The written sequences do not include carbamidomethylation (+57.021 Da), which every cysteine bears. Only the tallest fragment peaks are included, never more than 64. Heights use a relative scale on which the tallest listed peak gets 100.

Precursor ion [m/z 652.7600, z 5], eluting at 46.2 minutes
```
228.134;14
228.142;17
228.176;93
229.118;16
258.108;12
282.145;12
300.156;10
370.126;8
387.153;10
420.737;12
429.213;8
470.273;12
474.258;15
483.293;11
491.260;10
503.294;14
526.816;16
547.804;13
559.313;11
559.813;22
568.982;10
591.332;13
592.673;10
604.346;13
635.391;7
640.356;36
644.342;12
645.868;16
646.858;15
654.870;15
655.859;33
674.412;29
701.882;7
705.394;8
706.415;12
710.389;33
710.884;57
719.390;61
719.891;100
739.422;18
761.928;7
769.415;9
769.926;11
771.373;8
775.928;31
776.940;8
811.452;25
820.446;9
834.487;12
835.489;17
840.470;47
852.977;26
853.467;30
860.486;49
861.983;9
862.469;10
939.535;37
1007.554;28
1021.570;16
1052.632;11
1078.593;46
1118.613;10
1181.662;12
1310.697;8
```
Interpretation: KPASVPYHTLLTELATVQEEIVTVHNTLR (very high)
Mods: none | Chemical formula: C146H239N39O45 | Monoisotopic mass: 3258.7612 Da | Precursor error: +0.7 ppm | Bonds covered: 18 of 28 | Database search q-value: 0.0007 | Cleavage: one end was not made by the enzyme
Annotation: 228.134 [internal-VQ] | 258.108 [internal-QE] | 387.153 [internal-QEE] | 420.737 [y7^2+] | 470.273 [y8^2+] | 483.293 [b5] | 491.260 [b9^2+] | 503.294 [y4] | 526.816 [y9^2+] | 547.804 [b10^2+] | 591.332 [y10^2+] | 604.346 [b11^2+] | 640.356 [y5] | 645.868 [b12-H2O^2+] | 646.858 [y11-H2O^2+] | 654.870 [b12^2+] | 655.859 [y11^2+] | 710.389 [b13-H2O^2+] | 710.884 [b13-NH3^2+] | 719.390 [b13^2+] | 719.891 [y12^2+] | 739.422 [y6] | 769.415 [y13^2+] | 775.928 [b14^2+] | 811.452 [b15^2+] | 840.470 [y7] | 852.977 [b16-H2O^2+] | 853.467 [b16-NH3^2+] | 861.983 [b16^2+] | 862.469 [b8-H2O] | 939.535 [y8] | 1052.632 [y9] | 1181.662 [y10] | 1310.697 [y11]

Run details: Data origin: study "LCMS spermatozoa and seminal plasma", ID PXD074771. The sample was obtained from Equus caballus. Sample details: material: seminal plasma. Peptides were produced with trypsin as the protease. The peptide ions were fragmented by HCD; the mass spectrometer was Q Exactive HF.